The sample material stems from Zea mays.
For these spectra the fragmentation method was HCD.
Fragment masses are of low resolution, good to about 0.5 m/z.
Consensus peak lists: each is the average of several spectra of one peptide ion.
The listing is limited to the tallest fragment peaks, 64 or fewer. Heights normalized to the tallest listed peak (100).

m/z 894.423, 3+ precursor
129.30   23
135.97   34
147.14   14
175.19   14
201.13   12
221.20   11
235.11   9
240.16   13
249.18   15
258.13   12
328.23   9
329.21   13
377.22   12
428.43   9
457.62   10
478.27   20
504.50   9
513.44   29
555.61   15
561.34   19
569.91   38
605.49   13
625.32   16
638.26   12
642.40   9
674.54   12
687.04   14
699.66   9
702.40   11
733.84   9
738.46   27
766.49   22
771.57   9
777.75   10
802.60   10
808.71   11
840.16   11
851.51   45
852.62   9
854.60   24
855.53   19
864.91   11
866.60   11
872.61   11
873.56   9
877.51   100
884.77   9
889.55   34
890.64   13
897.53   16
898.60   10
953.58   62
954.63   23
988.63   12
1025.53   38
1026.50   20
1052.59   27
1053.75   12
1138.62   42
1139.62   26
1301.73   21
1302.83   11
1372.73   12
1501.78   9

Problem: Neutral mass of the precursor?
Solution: 2680.247 Da, found by subtracting 1.00728 from the m/z and multiplying the difference by 3.

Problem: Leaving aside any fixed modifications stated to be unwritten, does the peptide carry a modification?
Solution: Yes, record oxidation on M19.

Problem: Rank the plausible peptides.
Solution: AAQEHTQMQLYAEQVSQLM(ox)TTEK
Estimated confidence: secure
Not ruled out: none

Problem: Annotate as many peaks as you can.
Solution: 953.58: y8, 1138.62: b10, 569.91: b10^2+, 1025.53: b9, 135.97: imm. Y, 513.44: b9^2+, 738.46: y6, 1052.59: y9, 1139.62: b10 isotope, 954.63: y8 isotope, 766.49: b7, 1301.73: b11, 478.27: y4, 1026.50: b9 isotope, 625.32: y5, 897.53: b8, 147.14: y1, 687.04: b12^2+, 638.26: b6, 1372.73: b12, 377.22: y3, 1053.75: y9 isotope, 866.60: y7, 1302.83: b11 isotope, 898.60: b8 isotope, 642.40: b11-18^2+, 1501.78: b13